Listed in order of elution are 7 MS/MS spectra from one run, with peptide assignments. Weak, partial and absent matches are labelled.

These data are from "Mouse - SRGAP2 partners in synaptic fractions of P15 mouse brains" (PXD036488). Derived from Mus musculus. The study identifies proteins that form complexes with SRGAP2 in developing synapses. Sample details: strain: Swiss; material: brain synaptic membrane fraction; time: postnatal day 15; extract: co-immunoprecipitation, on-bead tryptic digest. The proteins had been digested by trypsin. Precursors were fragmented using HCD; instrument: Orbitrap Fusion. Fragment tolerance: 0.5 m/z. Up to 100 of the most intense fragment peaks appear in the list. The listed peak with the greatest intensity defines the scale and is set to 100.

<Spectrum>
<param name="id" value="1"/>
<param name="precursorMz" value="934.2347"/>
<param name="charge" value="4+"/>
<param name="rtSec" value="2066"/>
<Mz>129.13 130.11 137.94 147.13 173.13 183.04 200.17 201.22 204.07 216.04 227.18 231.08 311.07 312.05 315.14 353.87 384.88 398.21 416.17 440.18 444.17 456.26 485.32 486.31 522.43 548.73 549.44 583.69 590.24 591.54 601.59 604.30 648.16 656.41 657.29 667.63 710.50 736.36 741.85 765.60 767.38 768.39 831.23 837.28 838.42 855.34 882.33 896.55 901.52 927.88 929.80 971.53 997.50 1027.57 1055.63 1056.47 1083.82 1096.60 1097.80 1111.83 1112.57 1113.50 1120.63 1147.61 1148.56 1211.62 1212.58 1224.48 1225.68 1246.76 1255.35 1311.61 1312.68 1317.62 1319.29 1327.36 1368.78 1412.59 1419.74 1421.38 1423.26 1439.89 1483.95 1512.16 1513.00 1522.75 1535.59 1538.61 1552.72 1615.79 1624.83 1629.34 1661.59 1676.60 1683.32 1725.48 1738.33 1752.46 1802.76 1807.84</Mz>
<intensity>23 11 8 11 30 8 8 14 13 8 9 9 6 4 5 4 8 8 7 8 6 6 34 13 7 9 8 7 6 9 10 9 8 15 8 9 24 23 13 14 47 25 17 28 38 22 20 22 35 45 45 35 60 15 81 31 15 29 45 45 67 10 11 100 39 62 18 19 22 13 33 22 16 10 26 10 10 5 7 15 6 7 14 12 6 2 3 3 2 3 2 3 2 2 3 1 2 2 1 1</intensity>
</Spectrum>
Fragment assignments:
y1: 147.13
y4: 485.32
y7: 710.50
y8: 767.38
y9: 896.55
y10: 997.50
y11: 1096.60
y11 2+: 548.73
y13: 1311.61
y13 2+: 656.41
y14: 1439.89
y26 3+: 882.33
b2: 201.22
b5: 444.17
b20 2+: 971.53
b22 2+: 1055.63
b23 2+: 1111.83
b23 3+: 741.85
b24 2+: 1147.61
b24 3+: 765.60
b25 2+: 1211.62
b26 2+: 1255.35
b26 3+: 837.28
b27 2+: 1319.29
b28 2+: 1368.78
b30 2+: 1483.95
b31 2+: 1512.16
b34 2+: 1624.83
b34 3+: 1083.82
b2-H2O: 183.04
b10-H2O: 855.34
b15-NH3: 1412.59
b34-H2O 2+: 1615.79
a2: 173.13
a5: 416.17
prec-H2O 4+: 929.80
y4 M+1: 486.31
y8 M+1: 768.39
y13 M+1: 1312.68
Match: SLDGAAAAESTDRSPRPTSAPAIAQSQVTEGPGAPIKK isolated at M+1 (prob. 0.90)
Protein match: Protein 4.1 (Epb41, P48193)
Protein positions: 543-580

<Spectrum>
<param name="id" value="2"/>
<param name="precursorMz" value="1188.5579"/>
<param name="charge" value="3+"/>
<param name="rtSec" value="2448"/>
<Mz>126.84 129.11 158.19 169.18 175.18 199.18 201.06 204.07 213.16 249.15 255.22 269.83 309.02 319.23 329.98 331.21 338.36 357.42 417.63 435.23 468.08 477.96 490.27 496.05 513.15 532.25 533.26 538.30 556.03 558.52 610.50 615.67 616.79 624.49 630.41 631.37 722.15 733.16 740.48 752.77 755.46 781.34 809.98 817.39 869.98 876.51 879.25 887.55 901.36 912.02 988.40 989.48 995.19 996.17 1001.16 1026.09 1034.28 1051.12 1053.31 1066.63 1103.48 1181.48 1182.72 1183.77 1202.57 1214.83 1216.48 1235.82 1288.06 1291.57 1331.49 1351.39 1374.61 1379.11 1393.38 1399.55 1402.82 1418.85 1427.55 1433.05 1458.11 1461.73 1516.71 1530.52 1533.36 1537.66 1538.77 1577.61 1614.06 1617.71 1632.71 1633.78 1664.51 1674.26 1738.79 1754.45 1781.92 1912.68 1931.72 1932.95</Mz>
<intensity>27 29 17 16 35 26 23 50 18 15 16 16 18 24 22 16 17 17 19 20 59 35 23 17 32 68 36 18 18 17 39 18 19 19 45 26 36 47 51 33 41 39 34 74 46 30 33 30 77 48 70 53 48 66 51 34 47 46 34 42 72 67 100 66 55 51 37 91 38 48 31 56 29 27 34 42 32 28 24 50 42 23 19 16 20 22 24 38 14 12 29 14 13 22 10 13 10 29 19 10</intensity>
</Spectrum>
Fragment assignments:
y1: 175.18
y3: 435.23
y4: 532.25
y8: 901.36
y9: 988.40
y10: 1103.48
y11: 1202.57
y13: 1374.61
y14: 1461.73
y33 2+: 1674.26
b15 2+: 781.34
b16: 1632.71
b20 2+: 995.19
b24 2+: 1181.48
b26 2+: 1288.06
b27 2+: 1331.49
y9 M+1: 989.48
b16 M+1: 1633.78
Match: KSDGENSRTVSVEGDAPGSDLSTAVDSPGSQPPYR isolated at M+1 (prob. 0.98)
Protein match: IQ motif and Sec7 domain 2 (Iqsec2, A0A9L6KDT1)
Protein positions: 289-323

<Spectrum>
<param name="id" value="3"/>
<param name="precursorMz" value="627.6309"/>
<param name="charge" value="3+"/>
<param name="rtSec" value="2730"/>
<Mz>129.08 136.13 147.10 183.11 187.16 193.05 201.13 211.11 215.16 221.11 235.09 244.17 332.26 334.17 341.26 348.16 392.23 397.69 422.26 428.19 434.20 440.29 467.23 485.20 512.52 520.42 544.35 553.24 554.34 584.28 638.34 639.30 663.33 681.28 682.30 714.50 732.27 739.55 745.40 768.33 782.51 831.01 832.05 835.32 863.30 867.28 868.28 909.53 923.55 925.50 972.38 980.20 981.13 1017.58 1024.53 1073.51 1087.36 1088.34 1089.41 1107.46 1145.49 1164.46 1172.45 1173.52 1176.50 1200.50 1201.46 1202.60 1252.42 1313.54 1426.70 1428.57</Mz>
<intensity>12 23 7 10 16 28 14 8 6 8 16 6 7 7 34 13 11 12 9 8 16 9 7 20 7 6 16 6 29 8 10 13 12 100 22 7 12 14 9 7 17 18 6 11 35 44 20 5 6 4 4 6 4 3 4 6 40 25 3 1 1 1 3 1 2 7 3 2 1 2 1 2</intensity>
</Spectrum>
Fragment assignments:
y1: 147.10
y4: 553.24
y8: 909.53
y16 3+: 584.28
b3 2+: 211.11
b14 2+: 745.40
b16 2+: 867.28
y2-NH3: 244.17
a3: 392.23
y1-H2O or b2 2+: 129.08
b6 2+ or y6 2+: 341.26
b6-H2O or y6-H2O: 663.33
y6 or b6: 681.28
imm. Y: 136.13
Match: QKYGGM[Oxidation]FAAVEGAYENK isolated at M+2 (prob. 0.85)
Protein match: Dihydropyrimidinase-related protein 1 (Crmp1, Q6P1J1)
Protein positions: 30-46

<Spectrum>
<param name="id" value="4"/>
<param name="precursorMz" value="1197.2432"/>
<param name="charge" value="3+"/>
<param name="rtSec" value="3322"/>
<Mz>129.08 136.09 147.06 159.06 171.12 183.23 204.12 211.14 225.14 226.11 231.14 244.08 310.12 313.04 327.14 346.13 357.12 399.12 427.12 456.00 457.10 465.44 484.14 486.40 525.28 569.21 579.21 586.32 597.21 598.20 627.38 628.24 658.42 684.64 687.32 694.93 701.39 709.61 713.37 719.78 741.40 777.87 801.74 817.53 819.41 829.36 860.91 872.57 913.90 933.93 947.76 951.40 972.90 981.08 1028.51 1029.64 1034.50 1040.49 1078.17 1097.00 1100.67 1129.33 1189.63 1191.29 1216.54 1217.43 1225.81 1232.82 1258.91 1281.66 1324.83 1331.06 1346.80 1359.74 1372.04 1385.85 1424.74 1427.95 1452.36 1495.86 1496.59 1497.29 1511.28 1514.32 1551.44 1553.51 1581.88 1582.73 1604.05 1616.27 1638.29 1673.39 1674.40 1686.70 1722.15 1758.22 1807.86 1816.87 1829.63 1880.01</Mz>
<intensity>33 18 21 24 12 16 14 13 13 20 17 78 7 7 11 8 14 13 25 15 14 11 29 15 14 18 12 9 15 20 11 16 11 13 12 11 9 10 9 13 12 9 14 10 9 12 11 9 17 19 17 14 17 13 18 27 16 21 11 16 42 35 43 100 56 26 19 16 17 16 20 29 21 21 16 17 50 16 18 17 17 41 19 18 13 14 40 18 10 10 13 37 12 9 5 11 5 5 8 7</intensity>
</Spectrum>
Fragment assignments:
y1: 147.06
y2: 244.08
y3: 357.12
y6: 687.32
y9: 1028.51
y15: 1686.70
y18 2+: 951.40
y20 2+: 1029.64
y24 2+: 1216.54
y26 2+: 1324.83
y28 2+: 1424.74
y30 2+: 1496.59
y31 2+: 1553.51
y32 2+: 1581.88
y33 3+: 1100.67
b4: 427.12
b5: 484.14
b6: 597.21
b8: 741.40
b34 2+: 1673.39
b35 2+: 1722.15
y1-H2O: 129.08
y2-H2O: 226.11
a4: 399.12
a6: 569.21
b6-H2O or b12 2+: 579.21
Match: SDSHGLGSSLTDSSSLGVGASCRPSSQPIMSQN[Deamidated]LPK isolated at M+1 (prob. 0.70); or SDSHGLGSSLTDSSSLGVGASCRPSSQPIMSQ[Deamidated]NLPK isolated at M+1 (prob. 0.20)
Protein match: SLIT-ROBO Rho GTPase-activating protein 2 (Srgap2, Q91Z67)
Protein positions: 852-887

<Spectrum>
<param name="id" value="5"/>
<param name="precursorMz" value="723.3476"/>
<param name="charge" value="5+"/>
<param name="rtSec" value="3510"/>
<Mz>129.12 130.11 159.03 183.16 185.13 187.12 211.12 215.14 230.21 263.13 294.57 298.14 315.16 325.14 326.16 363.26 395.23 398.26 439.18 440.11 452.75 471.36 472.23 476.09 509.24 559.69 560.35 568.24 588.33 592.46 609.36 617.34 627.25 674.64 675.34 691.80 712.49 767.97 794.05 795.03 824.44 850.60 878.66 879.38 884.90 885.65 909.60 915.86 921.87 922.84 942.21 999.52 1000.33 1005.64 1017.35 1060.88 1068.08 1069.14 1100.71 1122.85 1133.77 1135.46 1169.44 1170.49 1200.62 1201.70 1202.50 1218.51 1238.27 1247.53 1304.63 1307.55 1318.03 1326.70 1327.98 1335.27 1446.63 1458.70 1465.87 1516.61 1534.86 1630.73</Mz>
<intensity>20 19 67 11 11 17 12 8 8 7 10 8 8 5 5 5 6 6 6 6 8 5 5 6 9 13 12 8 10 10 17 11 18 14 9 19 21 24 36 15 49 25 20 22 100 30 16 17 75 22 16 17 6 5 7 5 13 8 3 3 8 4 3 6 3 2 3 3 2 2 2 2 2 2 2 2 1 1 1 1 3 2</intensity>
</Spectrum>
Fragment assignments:
y5: 588.33
y5 2+: 294.57
y14 2+: 767.97
y15 2+: 824.44
y19 2+: 1068.08
y19 3+: 712.49
y20 2+: 1133.77
y21 3+: 794.05
y24 2+: 1326.70
y24 3+: 884.90
b2: 230.21
b3-H2O: 325.14
b3-NH3: 326.16
b4-H2O: 439.18
b4-NH3: 440.11
b6-H2O: 627.25
a3: 315.16
y10 2+ or b10 2+: 559.69
y11 2+ or a6: 617.34
y25-H2O 3+ or y25-NH3 3+: 921.87
y18 2+ or b9-NH3: 999.52
imm. W: 159.03
Match: QTLNSTWQGTDLMHNHVLADDDQSSLDSLGRR isolated at M+2 (prob. 0.90)
Protein match: Rho guanine nucleotide exchange factor 7 (Arhgef7, Q9ES28)
Protein positions: 707-738

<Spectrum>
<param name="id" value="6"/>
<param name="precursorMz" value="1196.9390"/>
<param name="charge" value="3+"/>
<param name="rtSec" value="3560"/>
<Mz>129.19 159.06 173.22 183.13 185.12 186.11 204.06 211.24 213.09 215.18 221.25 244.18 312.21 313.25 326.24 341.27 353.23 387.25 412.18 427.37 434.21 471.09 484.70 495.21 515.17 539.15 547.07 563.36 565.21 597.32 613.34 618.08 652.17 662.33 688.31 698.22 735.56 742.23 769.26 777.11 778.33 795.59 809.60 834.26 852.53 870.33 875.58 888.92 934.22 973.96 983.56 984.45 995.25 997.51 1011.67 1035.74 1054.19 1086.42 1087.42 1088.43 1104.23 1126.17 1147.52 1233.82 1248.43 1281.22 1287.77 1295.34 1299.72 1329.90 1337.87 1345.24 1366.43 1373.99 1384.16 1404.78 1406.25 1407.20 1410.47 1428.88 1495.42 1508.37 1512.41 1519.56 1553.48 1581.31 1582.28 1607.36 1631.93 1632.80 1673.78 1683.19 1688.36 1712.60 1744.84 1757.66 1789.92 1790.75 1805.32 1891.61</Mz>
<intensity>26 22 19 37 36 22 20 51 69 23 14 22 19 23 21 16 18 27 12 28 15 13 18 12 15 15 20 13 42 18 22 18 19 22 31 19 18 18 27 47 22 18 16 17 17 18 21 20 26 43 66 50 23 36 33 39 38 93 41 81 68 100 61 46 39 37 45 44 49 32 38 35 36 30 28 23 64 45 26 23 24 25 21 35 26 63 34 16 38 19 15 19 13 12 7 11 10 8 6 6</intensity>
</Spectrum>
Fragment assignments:
y4: 434.21
y5: 565.21
y7: 777.11
y11: 1299.72
y27 2+: 1495.42
y28 3+: 1035.74
y29 2+: 1581.31
y30 2+: 1631.93
y30 3+: 1088.43
y31 2+: 1688.36
y31 3+: 1126.17
b2: 213.09
b3: 326.24
b4: 427.37
b17 2+: 888.92
b25 2+: 1337.87
b26 2+: 1406.25
b28 2+: 1512.41
y6-H2O: 662.33
b7-H2O: 652.17
a2: 185.12
Match: IVITGDADIDHDQALAQAIKEAKEQHPDMSVTK isolated at M+1 (prob. 0.90)
Protein match: Band 4.1-like protein 3 (Epb41l3, Q9WV92)
Protein positions: 881-913

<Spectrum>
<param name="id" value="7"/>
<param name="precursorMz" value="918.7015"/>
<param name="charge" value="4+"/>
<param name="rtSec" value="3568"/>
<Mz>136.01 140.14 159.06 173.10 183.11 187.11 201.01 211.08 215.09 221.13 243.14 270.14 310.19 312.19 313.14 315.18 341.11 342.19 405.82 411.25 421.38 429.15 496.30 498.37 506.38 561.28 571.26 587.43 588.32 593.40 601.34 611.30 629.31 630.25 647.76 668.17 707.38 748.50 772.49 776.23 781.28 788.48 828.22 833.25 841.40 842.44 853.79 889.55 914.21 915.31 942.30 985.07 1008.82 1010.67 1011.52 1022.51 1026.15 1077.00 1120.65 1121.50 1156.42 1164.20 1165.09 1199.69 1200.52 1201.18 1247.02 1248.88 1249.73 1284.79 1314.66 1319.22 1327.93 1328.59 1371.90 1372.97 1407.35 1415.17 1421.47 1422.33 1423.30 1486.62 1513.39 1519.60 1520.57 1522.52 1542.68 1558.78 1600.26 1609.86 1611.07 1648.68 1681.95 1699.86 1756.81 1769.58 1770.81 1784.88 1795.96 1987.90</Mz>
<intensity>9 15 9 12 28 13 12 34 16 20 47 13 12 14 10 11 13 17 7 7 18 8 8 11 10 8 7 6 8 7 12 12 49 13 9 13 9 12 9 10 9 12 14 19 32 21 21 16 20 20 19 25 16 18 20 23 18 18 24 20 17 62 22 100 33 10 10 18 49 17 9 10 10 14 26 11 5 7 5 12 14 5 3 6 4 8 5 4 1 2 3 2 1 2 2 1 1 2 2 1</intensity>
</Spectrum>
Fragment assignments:
y7: 841.40
y7 2+: 421.38
y9: 1011.52
y9 2+: 506.38
y14: 1542.68
y20 2+: 1077.00
y21 2+: 1120.65
y22 2+: 1164.20
y23 2+: 1199.69
y24 2+: 1248.88
y24 3+: 833.25
y25 2+: 1284.79
y26 2+: 1327.93
y27 2+: 1371.90
y28 2+: 1422.33
y29 2+: 1486.62
b2: 243.14
b3: 342.19
b4: 429.15
b12 2+: 588.32
b16: 1519.60
y26-H2O 2+: 1319.22
b4-H2O: 411.25
b29-H2O 2+: 1407.35
a2: 215.09
a6: 601.34
y5 2+ or b6 2+: 315.18
b6-H2O or y5-H2O: 611.30
y5 or b6: 629.31
y30 2+ or b31 2+: 1522.52
prec-H2O 4+: 914.21
y7 M+1: 842.44
b16 M+1: 1520.57
Match: LEVSSLAQ[Deamidated]TSSAVASSTDGSIHTESVDGIPDPQRTK (prob. 0.75)